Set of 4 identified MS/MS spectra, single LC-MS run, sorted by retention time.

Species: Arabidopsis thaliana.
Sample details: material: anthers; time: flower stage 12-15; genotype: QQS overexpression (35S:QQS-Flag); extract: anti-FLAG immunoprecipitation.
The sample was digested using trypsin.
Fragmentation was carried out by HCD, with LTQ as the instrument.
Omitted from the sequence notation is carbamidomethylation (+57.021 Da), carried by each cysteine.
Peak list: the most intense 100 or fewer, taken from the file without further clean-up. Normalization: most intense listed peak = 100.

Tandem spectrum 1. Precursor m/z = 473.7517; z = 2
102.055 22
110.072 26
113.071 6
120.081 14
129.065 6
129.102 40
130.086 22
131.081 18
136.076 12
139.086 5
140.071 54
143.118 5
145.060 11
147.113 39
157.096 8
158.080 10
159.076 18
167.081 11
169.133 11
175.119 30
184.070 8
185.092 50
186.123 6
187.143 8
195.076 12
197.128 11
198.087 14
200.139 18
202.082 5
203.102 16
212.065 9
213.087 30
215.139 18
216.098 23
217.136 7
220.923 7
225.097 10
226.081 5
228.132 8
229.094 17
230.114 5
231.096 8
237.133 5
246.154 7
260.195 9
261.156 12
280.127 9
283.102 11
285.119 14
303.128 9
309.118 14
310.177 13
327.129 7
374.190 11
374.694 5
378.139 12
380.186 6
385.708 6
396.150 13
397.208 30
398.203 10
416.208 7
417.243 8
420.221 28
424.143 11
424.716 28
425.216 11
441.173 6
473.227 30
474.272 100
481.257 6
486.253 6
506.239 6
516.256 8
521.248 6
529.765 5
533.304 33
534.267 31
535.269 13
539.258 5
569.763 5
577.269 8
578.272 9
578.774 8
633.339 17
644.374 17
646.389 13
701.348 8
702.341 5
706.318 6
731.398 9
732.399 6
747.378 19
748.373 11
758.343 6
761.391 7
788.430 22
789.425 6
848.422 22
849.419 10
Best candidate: ASGSGGLLER 99%
Theoretical neutral mass: 945.4880 Da
Intensity explained: 15%
Bonds covered: 5 of 9
Peak labels:
175.119 → y1
216.098 → b3
788.430 → y8
102.055 → immonium E
131.081 → a2
159.076 → b2
644.374 → y6
285.119 → b4-H2O
198.087 → b3-H2O
731.398 → y7
303.128 → b4
417.243 → y3
385.708 → y8-H2O²⁺
732.399 → y7 M+1

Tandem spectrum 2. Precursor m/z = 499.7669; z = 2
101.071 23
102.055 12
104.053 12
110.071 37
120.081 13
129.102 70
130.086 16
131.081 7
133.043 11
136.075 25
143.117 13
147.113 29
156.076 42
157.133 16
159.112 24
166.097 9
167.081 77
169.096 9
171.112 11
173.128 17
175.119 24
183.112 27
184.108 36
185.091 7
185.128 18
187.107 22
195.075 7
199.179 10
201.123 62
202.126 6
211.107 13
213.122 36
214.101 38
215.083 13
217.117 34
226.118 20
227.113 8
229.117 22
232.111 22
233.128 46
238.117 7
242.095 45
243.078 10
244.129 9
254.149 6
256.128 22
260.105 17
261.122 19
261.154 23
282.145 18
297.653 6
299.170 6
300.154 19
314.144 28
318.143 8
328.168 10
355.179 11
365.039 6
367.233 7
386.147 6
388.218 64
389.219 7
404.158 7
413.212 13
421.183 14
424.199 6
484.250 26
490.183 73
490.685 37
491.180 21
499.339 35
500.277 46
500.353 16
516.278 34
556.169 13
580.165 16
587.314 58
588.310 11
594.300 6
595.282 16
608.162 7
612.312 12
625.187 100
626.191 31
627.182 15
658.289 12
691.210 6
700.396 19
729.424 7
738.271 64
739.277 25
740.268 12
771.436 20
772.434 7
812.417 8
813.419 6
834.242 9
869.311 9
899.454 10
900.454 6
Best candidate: VSSLQAVSAH 90%
Theoretical neutral mass: 997.5193 Da
Intensity explained: 15%
Bonds covered: 8 of 9
Peak labels:
156.076 → y1
110.071 → immonium H
314.144 → y3
484.250 → y5
159.112 → a2
101.071 → immonium Q
187.107 → b2
256.128 → b3-H2O
595.282 → y6-NH3
413.212 → y4
612.312 → y6
899.454 → y9
169.096 → b2-H2O
812.417 → y8
227.113 → y2
594.300 → y6-H2O
297.653 → y6-H2O²⁺
813.419 → y8 M+1
900.454 → y9 M+1

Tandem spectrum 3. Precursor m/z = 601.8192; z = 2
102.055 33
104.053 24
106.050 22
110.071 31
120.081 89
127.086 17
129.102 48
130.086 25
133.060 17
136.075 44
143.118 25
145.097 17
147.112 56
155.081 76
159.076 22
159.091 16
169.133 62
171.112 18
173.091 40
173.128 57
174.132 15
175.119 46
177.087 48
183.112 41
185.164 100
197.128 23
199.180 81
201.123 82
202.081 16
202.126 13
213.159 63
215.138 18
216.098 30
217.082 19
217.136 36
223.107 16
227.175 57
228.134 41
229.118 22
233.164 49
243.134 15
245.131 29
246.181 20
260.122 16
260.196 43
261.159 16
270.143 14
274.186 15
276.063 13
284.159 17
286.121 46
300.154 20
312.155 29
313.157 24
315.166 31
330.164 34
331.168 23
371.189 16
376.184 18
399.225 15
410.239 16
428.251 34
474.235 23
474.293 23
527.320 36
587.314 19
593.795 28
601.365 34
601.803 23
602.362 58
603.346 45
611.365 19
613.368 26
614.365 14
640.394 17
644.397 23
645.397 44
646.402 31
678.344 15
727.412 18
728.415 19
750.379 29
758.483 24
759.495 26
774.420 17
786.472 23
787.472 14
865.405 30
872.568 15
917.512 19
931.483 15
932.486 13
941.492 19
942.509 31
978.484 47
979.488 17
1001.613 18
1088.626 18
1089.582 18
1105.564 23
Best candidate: PGMMAINLDLK 90%
Theoretical neutral mass: 1201.6199 Da
Intensity explained: 14%
Bonds covered: 6 of 10
Peak labels:
155.081 → b2
147.112 → y1
129.102 → y1-H2O
286.121 → b3
260.196 → y2
130.086 → y1-NH3
104.053 → immonium M
1105.564 → y10
786.472 → y7
917.512 → y8
127.086 → a2
787.472 → y7 M+1

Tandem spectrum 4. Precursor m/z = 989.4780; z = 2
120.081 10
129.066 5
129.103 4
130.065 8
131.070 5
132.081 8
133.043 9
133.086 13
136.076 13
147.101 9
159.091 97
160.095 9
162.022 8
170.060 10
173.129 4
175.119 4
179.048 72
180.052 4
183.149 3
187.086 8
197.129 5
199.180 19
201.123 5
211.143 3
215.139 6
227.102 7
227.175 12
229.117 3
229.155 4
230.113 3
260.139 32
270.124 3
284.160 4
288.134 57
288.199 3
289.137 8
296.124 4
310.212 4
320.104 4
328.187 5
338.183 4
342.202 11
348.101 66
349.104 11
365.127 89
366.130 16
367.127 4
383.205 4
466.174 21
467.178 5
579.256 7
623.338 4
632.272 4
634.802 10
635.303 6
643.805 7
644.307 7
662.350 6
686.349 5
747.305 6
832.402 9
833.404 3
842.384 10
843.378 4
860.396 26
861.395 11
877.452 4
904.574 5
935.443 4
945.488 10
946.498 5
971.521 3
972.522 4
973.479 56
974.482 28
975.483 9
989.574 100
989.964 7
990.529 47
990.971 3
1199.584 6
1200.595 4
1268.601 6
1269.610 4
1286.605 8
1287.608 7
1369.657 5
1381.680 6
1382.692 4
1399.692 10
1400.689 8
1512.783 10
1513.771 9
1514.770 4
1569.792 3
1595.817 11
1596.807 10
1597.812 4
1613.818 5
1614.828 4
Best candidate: ILDYMSHLPESLLTWC 99%
Theoretical neutral mass: 1976.9376 Da
Intensity explained: 66%
Bonds covered: 10 of 15
Peak labels:
159.091 → immonium W
365.127 → y2
179.048 → y1
288.134 → TW internal
973.479 → b8
260.139 → TW-CO internal
974.482 → b8 M+1
860.396 → b7
466.174 → y3
199.180 → a2
366.130 → y2 M+1
136.076 → immonium Y
227.175 → b2
342.202 → b3
861.395 → b7 M+1
1595.817 → b14-H2O
945.488 → a8
1596.807 → b14-H2O M+1
634.802 → b11-H2O²⁺
1399.692 → b12
1512.783 → b13
842.384 → b7-H2O
975.483 → b8 M+2
160.095 → immonium W M+1
832.402 → a7
133.043 → immonium C(cam)
289.137 → TW internal M+1
1400.689 → b12 M+1
1286.605 → b11
644.307 → b11²⁺ M+1
579.256 → y4
1287.608 → b11 M+1
227.102 → PE internal
643.805 → b11²⁺
1381.680 → b12-H2O
1199.584 → b10
215.139 → LT internal
1268.601 → b11-H2O
635.303 → b11-H2O²⁺ M+1
201.123 → SL internal
1613.818 → b14
197.129 → LT-H2O internal
946.498 → a8 M+1
467.178 → y3 M+1
1597.812 → b14-H2O M+2
1269.610 → b11-H2O M+1
1200.595 → b10 M+1
1614.828 → b14 M+1
338.183 → SHL internal
1382.692 → b12-H2O M+1
173.129 → SL-CO internal
180.052 → y1 M+1
270.124 → TW-H2O internal
833.404 → a7 M+1
211.143 → LP internal
229.117 → LD internal
183.149 → LP-CO internal